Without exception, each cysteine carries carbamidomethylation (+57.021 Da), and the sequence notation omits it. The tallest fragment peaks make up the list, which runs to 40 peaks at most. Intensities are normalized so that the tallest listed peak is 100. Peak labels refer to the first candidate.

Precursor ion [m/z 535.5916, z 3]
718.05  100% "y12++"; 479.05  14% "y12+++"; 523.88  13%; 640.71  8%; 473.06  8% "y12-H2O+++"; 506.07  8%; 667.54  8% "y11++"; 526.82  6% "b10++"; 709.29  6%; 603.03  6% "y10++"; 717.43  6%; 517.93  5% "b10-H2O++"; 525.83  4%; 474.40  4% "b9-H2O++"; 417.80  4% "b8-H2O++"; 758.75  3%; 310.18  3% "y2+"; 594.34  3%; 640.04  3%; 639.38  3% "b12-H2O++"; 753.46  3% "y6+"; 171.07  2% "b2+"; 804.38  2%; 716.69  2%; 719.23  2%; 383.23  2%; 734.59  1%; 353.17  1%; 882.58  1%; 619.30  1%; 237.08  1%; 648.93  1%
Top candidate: AVTEQGHELSNEER(+6.02)
Reliability: almost certain
Error: -0.2 ppm | Share of listed intensity explained: 70% | Bonds covered: 6 of 13 | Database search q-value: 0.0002

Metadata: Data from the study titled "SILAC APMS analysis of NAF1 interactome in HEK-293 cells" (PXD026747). The sample originates from Homo sapiens. Recorded for this sample: strain: Flp-In T-REx 293; material: cells; time: 3 h induction. Proteins were digested with trypsin. Which instrument? LTQ Orbitrap Elite. Fragment tolerance: 0.5 m/z.